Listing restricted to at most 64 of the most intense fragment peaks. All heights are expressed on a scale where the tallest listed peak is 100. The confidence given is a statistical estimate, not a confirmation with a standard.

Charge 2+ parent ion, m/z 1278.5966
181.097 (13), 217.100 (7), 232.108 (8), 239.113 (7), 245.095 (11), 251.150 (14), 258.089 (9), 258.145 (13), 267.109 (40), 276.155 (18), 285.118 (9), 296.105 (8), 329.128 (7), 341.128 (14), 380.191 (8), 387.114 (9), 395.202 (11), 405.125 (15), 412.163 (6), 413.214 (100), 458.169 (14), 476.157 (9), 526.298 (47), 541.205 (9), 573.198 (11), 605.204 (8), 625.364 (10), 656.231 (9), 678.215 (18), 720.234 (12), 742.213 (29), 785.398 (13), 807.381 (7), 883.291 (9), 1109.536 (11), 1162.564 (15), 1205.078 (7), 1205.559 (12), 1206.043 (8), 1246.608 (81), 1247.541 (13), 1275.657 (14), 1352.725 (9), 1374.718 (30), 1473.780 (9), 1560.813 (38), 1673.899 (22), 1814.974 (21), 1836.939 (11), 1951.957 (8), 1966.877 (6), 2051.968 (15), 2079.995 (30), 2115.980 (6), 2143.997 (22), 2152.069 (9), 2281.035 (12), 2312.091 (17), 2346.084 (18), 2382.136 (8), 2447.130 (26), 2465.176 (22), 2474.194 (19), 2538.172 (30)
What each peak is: no ion series assigned
Hits: no peptide assigned

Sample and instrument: Source species: Homo sapiens. Recorded for this sample: material: cerebrospinal fluid. The peptides come from proteins digested with trypsin. The data come from Q Exactive. The peak lists were processed by MaxQuant, which moves fragments of known charge to their 1+ m/z.